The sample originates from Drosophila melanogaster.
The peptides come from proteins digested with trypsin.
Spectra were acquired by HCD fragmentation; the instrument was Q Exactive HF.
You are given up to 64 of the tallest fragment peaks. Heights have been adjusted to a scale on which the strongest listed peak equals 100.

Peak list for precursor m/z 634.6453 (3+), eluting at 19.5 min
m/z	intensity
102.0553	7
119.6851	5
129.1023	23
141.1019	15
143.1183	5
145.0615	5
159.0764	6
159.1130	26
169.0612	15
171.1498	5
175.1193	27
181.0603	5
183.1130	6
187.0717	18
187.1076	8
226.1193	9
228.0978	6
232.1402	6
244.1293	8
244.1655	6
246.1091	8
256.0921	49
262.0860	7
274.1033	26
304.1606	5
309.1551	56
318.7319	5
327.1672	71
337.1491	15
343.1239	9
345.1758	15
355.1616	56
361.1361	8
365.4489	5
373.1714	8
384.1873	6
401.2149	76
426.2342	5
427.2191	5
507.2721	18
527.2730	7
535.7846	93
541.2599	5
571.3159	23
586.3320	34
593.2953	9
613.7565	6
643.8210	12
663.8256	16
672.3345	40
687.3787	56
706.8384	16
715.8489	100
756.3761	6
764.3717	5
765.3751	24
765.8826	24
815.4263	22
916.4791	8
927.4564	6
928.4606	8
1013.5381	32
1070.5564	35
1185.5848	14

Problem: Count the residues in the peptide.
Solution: Number of residues: 19.

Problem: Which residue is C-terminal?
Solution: That is arginine (R).

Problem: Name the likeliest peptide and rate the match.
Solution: EGSVVSGTDGPTQTGKPER
Posterior probability: 0.99
Not ruled out: n/a

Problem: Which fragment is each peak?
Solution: y14++ = 715.85; y10++ = 535.78; y3 = 401.21; int PTQ = 327.17; y6 = 687.38; int PTQ-H2O = 309.16; b4-H2O = 355.16; b3-H2O = 256.09; y13++ = 672.33; y10 = 1070.56; y5 = 586.33; y9 = 1013.54; y1 = 175.12; int SV-CO = 159.11; b3 = 274.10; y15++ isotope = 765.88; y15++ = 765.38; y9++ = 507.27; b2 = 187.07; y14-H2O++ = 706.84; y13-NH3++ = 663.83; b2-H2O = 169.06; a4 = 345.18; y11 = 1185.58; y12++ = 643.82; int GSV-H2O = 226.12; y11++ = 593.30; b4 = 373.17; a3 = 246.11; int SV = 187.11; int GSV = 244.13; int SGTD = 361.14; y8 = 916.48; a1 = 102.06; y10-NH3++ = 527.27; y3-NH3 = 384.19; y15-H2O++ = 756.38; a2 = 159.08; b6-H2O = 541.26; int GS = 145.06; y2 = 304.16